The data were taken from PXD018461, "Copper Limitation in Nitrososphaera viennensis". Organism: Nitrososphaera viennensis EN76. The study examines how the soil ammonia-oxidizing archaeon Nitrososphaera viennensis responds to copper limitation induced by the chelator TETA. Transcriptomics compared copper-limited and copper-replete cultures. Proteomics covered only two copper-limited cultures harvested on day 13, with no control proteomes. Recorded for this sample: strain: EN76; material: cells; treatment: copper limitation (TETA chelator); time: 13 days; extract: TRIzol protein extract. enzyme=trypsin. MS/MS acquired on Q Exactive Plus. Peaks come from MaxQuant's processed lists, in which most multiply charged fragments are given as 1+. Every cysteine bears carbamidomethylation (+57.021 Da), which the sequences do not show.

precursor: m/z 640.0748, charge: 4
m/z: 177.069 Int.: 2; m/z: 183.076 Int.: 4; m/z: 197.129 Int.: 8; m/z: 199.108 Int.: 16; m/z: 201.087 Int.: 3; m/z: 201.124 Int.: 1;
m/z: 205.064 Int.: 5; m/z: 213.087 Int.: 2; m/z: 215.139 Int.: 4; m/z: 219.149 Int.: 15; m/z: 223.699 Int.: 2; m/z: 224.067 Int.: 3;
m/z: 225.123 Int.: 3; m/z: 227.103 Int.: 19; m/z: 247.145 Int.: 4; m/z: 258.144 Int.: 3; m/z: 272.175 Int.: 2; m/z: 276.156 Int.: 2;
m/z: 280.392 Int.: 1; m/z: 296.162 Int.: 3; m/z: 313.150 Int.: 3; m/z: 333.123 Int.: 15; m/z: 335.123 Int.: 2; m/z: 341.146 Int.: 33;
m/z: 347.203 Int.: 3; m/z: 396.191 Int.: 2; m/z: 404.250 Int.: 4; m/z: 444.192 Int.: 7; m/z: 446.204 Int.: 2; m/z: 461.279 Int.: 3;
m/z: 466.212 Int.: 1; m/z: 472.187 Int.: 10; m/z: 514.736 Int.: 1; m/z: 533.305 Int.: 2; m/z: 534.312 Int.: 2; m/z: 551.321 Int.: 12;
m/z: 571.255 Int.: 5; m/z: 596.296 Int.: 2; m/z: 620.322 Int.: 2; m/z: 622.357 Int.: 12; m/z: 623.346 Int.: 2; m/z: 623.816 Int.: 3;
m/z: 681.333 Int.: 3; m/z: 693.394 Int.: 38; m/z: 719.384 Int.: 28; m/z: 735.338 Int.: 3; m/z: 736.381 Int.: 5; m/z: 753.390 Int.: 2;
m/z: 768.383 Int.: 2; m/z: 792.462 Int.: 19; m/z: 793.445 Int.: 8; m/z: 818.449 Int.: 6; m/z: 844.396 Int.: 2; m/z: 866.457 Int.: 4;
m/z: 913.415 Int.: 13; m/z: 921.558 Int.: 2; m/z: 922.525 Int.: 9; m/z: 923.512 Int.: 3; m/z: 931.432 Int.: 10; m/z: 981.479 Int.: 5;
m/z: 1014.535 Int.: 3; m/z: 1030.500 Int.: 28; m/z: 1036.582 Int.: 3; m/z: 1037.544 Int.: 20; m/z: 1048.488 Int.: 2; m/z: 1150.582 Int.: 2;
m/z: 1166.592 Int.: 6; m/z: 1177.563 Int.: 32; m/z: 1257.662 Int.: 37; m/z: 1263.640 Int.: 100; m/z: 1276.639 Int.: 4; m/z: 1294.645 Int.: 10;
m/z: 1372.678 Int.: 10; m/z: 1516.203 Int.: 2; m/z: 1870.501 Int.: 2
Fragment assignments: y2 (276.156), y3 (404.250), y4 (551.321), y5 (622.357), y6 (693.394), y6 2+ (347.203), y7 (792.462), y8 (923.512), y9 (1037.544), y10 (1166.592), y11 (1263.640), y16 3+ (620.322), b2 (201.087), b11 (1294.645), y2-H2O (258.144), y4-H2O (533.305), y11-NH3 2+ (623.816), b2-H2O (183.076), b3-H2O (296.162), b6-H2O (681.333), b7-H2O (844.396), b8-H2O (931.432), b8-H2O 2+ (466.212), b9-H2O (1030.500), b10-H2O (1177.563), b11-H2O (1276.639), int(VP) (197.129), int(PE-CO) (199.108), int(VF-CO) (219.149), int(PE) (227.103), int(VF) (247.145), int(PEN) (341.146), int(PENM) (472.187), int(PENMV) (571.255)
Best hit: EALDNRYSVFVPENMVAAFKEK 99%
Modifications: none
Formula: C115H177N29O35S
Calculated mass: 2556.2683 Da
Precursor error: +0.7 ppm
Matched intensity: 67%
Source protein: Putative glyceraldehyde-3-phosphate dehydrogenase, phosphorylating (gap, A0A060HNE8)
Protein positions: 74-95
Measured neutral mass: 2556.270 Da